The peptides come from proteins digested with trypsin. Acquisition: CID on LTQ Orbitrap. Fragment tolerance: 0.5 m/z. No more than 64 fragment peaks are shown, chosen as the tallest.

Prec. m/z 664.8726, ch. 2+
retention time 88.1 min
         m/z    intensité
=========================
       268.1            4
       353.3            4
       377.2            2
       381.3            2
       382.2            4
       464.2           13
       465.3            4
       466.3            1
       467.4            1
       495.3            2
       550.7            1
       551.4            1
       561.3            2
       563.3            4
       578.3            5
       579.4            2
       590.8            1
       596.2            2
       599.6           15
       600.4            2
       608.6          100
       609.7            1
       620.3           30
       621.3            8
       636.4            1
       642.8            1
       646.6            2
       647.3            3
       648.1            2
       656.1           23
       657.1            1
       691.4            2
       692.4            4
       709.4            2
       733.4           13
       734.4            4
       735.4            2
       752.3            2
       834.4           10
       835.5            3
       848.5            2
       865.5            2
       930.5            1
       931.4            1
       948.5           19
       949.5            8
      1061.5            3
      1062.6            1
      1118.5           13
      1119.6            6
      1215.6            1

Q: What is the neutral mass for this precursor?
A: By the relation M = (m/z − 1.00728) × 2, M is 1327.731 Da.

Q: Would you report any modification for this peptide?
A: None to report.

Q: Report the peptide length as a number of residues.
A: The peptide has 13 residues.

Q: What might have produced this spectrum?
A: IPGLNTLGVSMAR
Reliability: confident

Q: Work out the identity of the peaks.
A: b3 = 268.1 | a4 = 353.3 | y3 = 377.2 | y4 = 464.2 | y4 13C = 465.3 | y5 = 563.3 | b6-H2O = 578.3 | b6 = 596.2 | y12(2+) = 608.6 | y6 = 620.3 | y6 13C = 621.3 | precursor-H2O(2+) = 656.1 | b7-H2O = 691.4 | b7-NH3 = 692.4 | b7 = 709.4 | y7 = 733.4 | y7 13C = 734.4 | y8 = 834.4 | y8 13C = 835.5 | b9 = 865.5 | y9 = 948.5 | y9 13C = 949.5 | y10 = 1061.5 | y10 13C = 1062.6 | y11 = 1118.5 | y11 13C = 1119.6

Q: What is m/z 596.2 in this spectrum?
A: m/z 596.2 is labelled b6, which refers to the first 6 residues (IPGLNT), charge 1+.